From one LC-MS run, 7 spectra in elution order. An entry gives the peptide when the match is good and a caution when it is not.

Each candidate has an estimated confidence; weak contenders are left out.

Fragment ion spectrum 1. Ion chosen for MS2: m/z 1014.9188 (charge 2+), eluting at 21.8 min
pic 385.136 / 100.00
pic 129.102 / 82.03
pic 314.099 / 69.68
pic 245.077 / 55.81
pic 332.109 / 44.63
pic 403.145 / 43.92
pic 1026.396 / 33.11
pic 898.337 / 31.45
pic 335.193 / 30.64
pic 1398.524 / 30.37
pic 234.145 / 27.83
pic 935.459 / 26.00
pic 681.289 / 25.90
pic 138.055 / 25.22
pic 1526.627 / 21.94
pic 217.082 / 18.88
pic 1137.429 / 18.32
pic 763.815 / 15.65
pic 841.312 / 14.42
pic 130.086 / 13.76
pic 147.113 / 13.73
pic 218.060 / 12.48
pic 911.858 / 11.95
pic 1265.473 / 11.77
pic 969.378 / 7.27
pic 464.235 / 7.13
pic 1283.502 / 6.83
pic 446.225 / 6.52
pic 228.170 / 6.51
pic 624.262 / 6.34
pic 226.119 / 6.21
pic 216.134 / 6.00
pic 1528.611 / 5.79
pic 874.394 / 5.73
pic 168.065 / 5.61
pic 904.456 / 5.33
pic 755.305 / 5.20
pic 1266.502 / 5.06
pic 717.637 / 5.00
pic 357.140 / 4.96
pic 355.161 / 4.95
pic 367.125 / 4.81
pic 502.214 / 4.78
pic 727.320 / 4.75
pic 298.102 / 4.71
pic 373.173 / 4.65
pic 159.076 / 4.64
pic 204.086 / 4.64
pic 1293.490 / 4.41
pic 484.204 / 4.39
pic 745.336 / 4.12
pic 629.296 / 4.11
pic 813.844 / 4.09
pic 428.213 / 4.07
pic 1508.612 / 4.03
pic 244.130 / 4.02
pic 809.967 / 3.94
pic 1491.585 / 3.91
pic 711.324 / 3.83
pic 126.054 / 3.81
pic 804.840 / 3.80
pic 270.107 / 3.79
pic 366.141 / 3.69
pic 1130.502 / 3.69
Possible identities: {"DESAVKDEQGAGC[Carbamidomethyl]GC[Carbamidomethyl]ETSK isolated at M+1": "99%"}
Fragment annotation: y_1 147.11, y_2 234.15, y_3 335.19, y_4 464.24, y_5 624.26, y_6 681.29, y_7 841.31, y_8 898.34, y_9 969.38, y_10 1026.40, y_12 1283.50, y_13 1398.52, y_14 1526.63, y_14++ 763.82, b_2 245.08, b_3 332.11, b_4 403.15, b_5 502.21, b_7 745.34, b_11 1130.50, y_1-H2O 129.10, y_1-NH3 130.09, y_2-H2O 216.13, y_4-H2O 446.23, y_11-NH3 1137.43, y_14-H2O 1508.61, y_14-NH3++ 755.31, y_15-NH3++ 804.84, b_3-H2O 314.10, b_4-H2O 385.14, b_5-H2O 484.20, b_7-H2O 727.32, a_2 217.08, internal SA 159.08, internal GC[Carbamidomethyl] 218.06, internal VK 228.17, internal KD 244.13, internal KDE-H2O 355.16, internal KDE 373.17

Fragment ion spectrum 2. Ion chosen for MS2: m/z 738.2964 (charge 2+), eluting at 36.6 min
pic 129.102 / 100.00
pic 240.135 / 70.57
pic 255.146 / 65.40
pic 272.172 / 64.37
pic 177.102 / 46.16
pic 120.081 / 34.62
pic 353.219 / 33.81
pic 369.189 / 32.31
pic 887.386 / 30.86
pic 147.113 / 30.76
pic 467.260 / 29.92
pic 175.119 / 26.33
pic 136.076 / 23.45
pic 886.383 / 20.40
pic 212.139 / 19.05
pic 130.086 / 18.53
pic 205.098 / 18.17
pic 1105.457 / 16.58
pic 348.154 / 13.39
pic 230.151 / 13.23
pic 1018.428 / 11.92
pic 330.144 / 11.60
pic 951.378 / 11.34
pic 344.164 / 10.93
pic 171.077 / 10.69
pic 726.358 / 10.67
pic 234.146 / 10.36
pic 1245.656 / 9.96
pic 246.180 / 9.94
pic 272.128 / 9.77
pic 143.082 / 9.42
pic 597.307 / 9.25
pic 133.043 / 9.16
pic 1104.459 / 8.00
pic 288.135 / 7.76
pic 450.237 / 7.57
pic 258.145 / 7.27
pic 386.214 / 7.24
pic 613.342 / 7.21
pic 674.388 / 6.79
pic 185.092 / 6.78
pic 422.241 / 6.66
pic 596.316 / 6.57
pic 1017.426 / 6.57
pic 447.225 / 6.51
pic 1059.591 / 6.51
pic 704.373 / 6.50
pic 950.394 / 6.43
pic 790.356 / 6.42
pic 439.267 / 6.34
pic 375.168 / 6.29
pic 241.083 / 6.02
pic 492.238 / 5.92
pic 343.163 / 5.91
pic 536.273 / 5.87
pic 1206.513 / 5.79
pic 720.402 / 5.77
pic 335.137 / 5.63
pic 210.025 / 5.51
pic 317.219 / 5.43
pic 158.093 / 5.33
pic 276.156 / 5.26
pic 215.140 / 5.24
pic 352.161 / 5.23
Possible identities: {"GFTSMC[Carbamidomethyl]EN[Deamidated]M[Oxidation]QPR isolated at M+1": "20%", "GFTSMC[Carbamidomethyl]ENM[Oxidation]QPR isolated at M+2": "20%", "GFTSMC[Carbamidomethyl]ENM[Oxidation]Q[Deamidated]PR isolated at M+1": "15%"}
The 1 Da shift has two readings: isotope or deamidation.
Fragment annotation (top candidate): y_1 175.12, y_2 272.17, y_7 951.38, b_2 205.10, y_1-NH3 158.09, y_2-NH3 255.15, b_3-H2O 288.14, b_4-H2O 375.17, a_2 177.10, F immonium 120.08, C(cam) immonium 133.04

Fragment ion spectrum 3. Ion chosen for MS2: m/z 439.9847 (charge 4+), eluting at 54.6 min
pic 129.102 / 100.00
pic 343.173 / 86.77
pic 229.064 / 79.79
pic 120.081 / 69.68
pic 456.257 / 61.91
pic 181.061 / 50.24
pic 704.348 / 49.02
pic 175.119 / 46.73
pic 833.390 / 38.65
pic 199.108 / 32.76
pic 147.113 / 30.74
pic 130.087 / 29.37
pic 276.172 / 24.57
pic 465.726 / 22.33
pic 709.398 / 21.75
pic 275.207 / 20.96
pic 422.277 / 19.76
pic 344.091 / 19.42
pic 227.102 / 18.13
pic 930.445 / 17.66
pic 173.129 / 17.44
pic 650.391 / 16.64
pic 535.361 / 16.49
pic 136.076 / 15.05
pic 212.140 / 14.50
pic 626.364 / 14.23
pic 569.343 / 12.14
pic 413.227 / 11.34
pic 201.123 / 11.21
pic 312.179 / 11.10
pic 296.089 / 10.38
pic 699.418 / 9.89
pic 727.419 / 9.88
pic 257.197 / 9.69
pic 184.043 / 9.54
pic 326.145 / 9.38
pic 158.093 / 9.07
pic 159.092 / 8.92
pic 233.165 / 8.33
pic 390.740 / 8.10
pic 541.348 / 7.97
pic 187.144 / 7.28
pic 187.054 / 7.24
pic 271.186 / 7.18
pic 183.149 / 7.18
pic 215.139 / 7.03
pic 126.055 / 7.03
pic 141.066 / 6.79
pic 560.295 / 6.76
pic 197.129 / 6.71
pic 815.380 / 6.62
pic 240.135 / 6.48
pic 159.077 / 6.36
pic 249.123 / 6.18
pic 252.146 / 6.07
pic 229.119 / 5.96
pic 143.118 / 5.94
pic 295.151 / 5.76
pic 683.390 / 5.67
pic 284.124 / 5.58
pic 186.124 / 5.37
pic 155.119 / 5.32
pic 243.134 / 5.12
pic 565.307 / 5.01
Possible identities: {"RADLLGTVPEGSFTHR isolated at M+1": "99%"}
Fragment annotation: y_1 175.12, y_2 312.18, y_3 413.23, y_4 560.30, y_6 704.35, y_7 833.39, y_8 930.45, y_8++ 465.73, b_3 343.17, b_4 456.26, b_5 569.34, b_6 626.36, y_1-NH3 158.09, y_2-NH3 295.15, y_7-H2O 815.38, b_3-NH3 326.15, b_5-H2O++ 276.17, b_7-H2O 709.40, a_5 541.35, internal GT-H2O 141.07, internal GT 159.08, internal TV-CO 173.13, internal VP 197.13, internal PE-CO 199.11, internal TV 201.12, internal PE 227.10, internal DL 229.12, internal FT 249.12, internal PEG 284.12, F immonium 120.08

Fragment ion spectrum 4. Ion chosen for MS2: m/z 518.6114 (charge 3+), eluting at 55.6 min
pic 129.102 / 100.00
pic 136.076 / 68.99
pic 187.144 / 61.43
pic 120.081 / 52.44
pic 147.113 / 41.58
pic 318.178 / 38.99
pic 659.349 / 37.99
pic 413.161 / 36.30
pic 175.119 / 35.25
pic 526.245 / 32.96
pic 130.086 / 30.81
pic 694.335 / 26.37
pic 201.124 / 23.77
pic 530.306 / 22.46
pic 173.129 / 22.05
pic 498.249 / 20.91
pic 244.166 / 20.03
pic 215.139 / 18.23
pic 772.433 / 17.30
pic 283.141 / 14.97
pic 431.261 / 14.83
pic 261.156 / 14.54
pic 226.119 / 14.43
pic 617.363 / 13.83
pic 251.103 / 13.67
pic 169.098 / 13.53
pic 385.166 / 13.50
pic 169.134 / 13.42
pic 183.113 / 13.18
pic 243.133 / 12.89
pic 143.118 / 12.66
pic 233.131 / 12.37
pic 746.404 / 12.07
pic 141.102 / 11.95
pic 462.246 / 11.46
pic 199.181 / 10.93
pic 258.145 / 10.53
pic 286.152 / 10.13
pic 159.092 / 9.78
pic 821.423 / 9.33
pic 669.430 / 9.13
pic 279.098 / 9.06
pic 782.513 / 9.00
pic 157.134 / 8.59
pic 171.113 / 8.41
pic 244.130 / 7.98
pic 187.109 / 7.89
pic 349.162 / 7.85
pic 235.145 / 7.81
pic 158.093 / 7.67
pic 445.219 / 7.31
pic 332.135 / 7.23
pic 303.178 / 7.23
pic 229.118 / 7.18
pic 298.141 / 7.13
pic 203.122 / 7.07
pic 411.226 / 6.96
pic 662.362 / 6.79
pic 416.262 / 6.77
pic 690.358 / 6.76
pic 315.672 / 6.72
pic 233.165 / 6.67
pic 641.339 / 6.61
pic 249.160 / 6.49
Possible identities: {"M[Oxidation]AGHIPAIEVSIGNK isolated at M+1": "95%"}
Fragment annotation: y_1 147.11, y_2 261.16, y_3 318.18, y_4 431.26, y_6 617.36, y_7 746.40, b_4 413.16, b_5 526.25, b_7 694.34, y_1-H2O 129.10, y_1-NH3 130.09, y_2-NH3 244.13, b_4-CH4SO 349.16, b_5-CH4SO 462.25, a_4 385.17, a_5 498.25, internal SIG 258.15, internal PAIE 411.23

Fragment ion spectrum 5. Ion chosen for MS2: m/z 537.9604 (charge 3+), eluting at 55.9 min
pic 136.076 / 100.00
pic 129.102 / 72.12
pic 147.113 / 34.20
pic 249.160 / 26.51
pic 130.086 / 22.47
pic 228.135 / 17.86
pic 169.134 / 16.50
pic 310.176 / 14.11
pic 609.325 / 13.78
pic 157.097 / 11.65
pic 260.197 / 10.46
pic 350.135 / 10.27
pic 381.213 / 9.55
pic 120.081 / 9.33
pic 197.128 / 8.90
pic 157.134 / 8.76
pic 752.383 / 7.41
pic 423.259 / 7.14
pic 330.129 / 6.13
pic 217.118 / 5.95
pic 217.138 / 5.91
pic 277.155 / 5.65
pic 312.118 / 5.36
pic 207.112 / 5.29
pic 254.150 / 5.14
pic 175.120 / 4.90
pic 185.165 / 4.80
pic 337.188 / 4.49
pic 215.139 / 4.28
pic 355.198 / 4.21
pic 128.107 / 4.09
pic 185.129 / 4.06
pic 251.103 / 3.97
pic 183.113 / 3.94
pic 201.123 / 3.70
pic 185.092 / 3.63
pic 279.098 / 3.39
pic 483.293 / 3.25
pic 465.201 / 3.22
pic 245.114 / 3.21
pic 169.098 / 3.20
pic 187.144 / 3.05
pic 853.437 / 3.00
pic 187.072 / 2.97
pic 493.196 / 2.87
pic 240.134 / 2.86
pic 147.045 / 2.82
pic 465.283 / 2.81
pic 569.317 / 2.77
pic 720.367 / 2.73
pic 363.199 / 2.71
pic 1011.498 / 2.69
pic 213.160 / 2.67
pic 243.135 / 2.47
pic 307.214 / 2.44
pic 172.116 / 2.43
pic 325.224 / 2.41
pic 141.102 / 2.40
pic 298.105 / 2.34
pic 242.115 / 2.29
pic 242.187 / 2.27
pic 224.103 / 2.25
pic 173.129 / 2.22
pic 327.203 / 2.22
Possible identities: {"YLKPVGTTE[Methyl]ADYIK": "90%"}
Fragment annotation: y_1 147.11, y_2 260.20, y_3 423.26, y_5 609.33, y_6 752.38, y_7 853.44, y_9 1011.50, b_2 277.16, y_1-H2O 129.10, y_1-NH3 130.09, y_2-H2O 242.19, a_2 249.16, internal VG 157.10, internal PV-CO 169.13, internal AD 187.07, internal PV 197.13, internal TE[Methyl]-CO 217.12, internal TE[Methyl] 245.11, internal DY-CO 251.10, internal PVG 254.15, internal DY 279.10, internal E[Methyl]AD-H2O 312.12, internal KPV 325.22, internal E[Methyl]AD 330.13, internal ADY 350.14, internal PVGT 355.20, internal E[Methyl]ADY 493.20, Y immonium 136.08

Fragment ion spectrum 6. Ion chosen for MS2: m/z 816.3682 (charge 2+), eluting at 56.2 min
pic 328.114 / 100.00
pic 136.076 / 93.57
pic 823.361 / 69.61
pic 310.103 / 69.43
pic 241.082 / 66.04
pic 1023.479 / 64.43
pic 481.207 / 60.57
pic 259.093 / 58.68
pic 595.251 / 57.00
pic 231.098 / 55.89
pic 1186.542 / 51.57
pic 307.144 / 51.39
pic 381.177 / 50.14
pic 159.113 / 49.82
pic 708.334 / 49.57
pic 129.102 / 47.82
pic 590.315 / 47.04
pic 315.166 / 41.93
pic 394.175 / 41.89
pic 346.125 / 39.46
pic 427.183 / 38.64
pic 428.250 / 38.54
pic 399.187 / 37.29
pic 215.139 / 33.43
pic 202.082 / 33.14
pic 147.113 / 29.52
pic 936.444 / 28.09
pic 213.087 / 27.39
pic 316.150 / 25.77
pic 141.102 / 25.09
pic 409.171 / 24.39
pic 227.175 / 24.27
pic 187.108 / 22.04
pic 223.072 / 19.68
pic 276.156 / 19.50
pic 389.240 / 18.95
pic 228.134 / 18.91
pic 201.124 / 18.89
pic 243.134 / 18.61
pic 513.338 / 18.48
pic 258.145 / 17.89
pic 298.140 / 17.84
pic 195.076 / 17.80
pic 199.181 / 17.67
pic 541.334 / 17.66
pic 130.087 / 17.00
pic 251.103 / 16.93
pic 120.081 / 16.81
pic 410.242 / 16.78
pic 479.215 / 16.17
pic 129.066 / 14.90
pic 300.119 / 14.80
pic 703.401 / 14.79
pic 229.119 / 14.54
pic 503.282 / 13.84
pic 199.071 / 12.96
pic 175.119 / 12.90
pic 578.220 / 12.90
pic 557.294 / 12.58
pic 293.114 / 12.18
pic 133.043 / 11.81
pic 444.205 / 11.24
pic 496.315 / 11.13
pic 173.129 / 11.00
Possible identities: {"EESVYSIDLNSSC[Carbamidomethyl]K isolated at M+1": "99%"}
Fragment annotation: y_1 147.11, y_2 307.14, y_3 394.18, y_4 481.21, y_5 595.25, y_6 708.33, y_7 823.36, y_8 936.44, y_9 1023.48, y_10 1186.54, b_2 259.09, b_3 346.13, y_1-H2O 129.10, y_1-NH3 130.09, y_5-NH3 578.22, b_2-H2O 241.08, b_3-H2O 328.11, b_4-H2O 427.18, a_2 231.10, internal SV-CO 159.11, internal SI-CO 173.13, internal SV 187.11, internal SI 201.12, internal NS 202.08, internal LN 228.13, internal ID 229.12, internal YS 251.10, internal ESV-H2O 298.14, internal LNS 315.17, internal ESV 316.15, internal ESVY 479.22, C(cam) immonium 133.04, Y immonium 136.08

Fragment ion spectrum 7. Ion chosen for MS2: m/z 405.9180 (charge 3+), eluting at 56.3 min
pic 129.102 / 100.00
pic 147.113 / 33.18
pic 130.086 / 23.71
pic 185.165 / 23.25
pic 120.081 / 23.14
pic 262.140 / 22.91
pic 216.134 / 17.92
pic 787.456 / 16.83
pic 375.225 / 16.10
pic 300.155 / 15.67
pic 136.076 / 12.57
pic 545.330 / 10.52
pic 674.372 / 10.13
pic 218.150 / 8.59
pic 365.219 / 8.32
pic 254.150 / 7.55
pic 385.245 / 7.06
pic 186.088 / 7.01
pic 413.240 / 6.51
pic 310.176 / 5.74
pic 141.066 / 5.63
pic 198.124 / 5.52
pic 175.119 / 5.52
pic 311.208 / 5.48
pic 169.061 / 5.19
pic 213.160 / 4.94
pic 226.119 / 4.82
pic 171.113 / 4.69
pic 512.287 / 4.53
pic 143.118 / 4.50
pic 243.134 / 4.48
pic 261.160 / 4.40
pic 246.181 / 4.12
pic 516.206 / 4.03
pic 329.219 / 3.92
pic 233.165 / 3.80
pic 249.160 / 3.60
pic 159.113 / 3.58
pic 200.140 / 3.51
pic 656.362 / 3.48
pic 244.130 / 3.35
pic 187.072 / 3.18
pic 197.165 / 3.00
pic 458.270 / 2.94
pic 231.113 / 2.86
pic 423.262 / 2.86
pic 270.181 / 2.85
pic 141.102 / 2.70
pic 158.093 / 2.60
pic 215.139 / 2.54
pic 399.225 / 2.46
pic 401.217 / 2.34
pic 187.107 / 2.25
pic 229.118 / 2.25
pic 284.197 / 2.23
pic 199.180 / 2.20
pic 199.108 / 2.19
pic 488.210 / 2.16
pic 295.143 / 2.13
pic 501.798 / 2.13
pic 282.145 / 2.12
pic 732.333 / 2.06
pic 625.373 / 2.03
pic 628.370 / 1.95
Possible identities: {"IVSKLEGILDK isolated at M+1": "99%"}
Fragment annotation: y_1 147.11, y_2 262.14, y_3 375.23, y_5 545.33, y_6 674.37, y_7 787.46, y_9++ 501.80, b_2 213.16, y_1-H2O 129.10, y_1-NH3 130.09, y_2-H2O 244.13, y_6-H2O 656.36, a_2 185.17, internal LEG-H2O 282.15, internal GIL 284.20, internal LEG 300.16, internal SKL-H2O 311.21, internal SKL 329.22, internal GILD 399.23, internal LEGI 413.24

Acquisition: The sample originates from Treponema denticola ATCC 35405. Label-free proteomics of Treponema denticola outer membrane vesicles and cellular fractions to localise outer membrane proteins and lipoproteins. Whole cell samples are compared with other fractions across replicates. Conditions of this sample: strain: ATCC 35405. Proteolysis was carried out with trypsin. The measurements used Q Exactive as the mass spectrometer and HCD for fragmentation.